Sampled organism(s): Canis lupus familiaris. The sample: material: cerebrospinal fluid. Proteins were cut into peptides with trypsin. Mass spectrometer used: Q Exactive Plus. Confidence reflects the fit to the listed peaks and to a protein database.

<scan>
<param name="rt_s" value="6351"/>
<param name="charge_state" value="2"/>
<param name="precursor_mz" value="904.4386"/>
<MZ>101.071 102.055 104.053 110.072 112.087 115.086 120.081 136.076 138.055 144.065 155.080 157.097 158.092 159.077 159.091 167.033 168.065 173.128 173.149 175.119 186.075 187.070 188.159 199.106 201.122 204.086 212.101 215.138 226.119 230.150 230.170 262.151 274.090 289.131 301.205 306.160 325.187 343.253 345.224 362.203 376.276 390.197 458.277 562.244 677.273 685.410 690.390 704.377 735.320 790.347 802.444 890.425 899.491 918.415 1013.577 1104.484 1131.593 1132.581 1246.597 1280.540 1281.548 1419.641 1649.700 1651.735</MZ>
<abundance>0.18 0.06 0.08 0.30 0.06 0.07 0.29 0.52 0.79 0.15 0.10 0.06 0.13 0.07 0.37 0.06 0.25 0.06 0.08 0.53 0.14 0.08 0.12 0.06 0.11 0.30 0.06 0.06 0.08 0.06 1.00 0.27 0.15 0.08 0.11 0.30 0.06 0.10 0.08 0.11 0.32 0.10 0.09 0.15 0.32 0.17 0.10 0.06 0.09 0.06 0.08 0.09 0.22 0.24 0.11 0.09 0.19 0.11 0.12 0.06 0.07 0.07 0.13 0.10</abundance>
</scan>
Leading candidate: (tmt)-C(cam)GDDLQWLVGEMR (high, 99%)
PTMs: a TMT 6/10/11-plex tag on the N-terminus and carbamidomethylation on C1; Formula: C74[13C]4H123N20[15N]O24S2; Theoretical neutral mass: 1806.8596 Da; Mass error: +1.7 ppm; Explained intensity: 39%; Bonds covered: 8 of 12; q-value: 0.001
Ion assignments:
101.071,immonium Q
102.055,immonium E
104.053,immonium M
112.087,immonium R-NH3
158.092,y1-NH3
159.091,immonium W
175.119,y1
230.170,tag ion
289.131,y2-NH3
306.160,y2
362.203,a1
390.197,b1
562.244,b3
677.273,b4
704.377,y6
790.347,b5
890.425,a6
918.415,b6
1104.484,b7
1131.593,y9